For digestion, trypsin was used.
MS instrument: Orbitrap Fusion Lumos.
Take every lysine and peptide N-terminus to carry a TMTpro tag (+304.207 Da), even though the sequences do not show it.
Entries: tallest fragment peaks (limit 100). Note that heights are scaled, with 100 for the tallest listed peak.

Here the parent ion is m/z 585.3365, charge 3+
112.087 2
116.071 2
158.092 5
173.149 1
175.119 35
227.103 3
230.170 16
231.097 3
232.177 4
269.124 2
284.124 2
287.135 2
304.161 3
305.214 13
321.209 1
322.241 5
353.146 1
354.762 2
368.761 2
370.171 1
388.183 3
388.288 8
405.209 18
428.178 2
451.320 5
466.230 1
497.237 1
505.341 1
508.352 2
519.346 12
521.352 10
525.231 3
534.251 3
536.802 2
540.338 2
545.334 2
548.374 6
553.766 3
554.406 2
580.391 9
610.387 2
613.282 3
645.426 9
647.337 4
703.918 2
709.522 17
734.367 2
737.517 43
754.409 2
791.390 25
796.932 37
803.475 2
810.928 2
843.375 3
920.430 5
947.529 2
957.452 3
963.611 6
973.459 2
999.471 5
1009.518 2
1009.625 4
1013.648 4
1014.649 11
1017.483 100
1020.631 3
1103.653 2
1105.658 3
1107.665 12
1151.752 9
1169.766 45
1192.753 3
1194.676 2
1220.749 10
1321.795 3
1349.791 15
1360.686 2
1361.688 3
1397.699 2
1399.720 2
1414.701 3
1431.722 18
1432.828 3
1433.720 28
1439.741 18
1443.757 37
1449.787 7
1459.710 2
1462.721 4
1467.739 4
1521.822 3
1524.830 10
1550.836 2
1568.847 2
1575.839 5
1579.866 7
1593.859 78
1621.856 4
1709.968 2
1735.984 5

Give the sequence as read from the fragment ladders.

Precursor at m/z 585.3365 and 3+, hence neutral mass 1752.988 Da.

From the C-terminus, the y series, with water plus one proton (19.018) as its origin:
y1 175.119: +156.101 = R
y2 304.161: +129.042 = E
y3 405.209: +101.048 = T
y4 534.251: +129.042 = E
y5 647.337: +113.086 = L/I
y6 734.367: +87.030 = S
y7 791.390: +57.023 = G
y8 920.430: +129.040 = E
y9 1017.483: +97.053 = P
Remainder from the last y ion to MH+: 736.51 = K(+304.21) with the terminal +304.21

b series read N-terminus first; origin at a proton (1.007):
b1 737.517: +736.510 = K(+304.21) with the terminal +304.21
b3 963.611: +226.094 = maybe E + P; order not shown
b4 1020.631: +57.020 = G
b5 1107.665: +87.034 = S
b6 1220.749: +113.084 = L/I
b7 1349.791: +129.042 = E
End of the b ladder to MH+ - H2O: 386.19 = a gap, left open

So the match is KPEGSLETER, and its mass works out to 1752.987 Da. Caveat: nothing in these steps tells L from I.

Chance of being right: 99%
Interpreted peaks: 1017.48 is y9 | 737.52 is b1 | 175.12 is y1 | 791.39 is y7 | 405.21 is y3 | 709.52 is a1 | 1349.79 is b7 | 305.21 is whole tag | 1107.67 is b5 | 1220.75 is b6 | 963.61 is b3 | 999.47 is y9-H2O | 920.43 is y8 | 158.09 is y1-NH3 | 647.34 is y5 | 388.18 is y3-NH3 | 1192.75 is a6 | 1432.83 is b8-H2O | 613.28 is PEGSLE internal | 1321.80 is a7 | 534.25 is y4 | 1020.63 is b4 | 304.16 is y2 | 287.14 is y2-NH3 | 284.12 is PEG internal | 545.33 is b5-H2O 2+ | 734.37 is y6 | 112.09 is Imm-R-NH3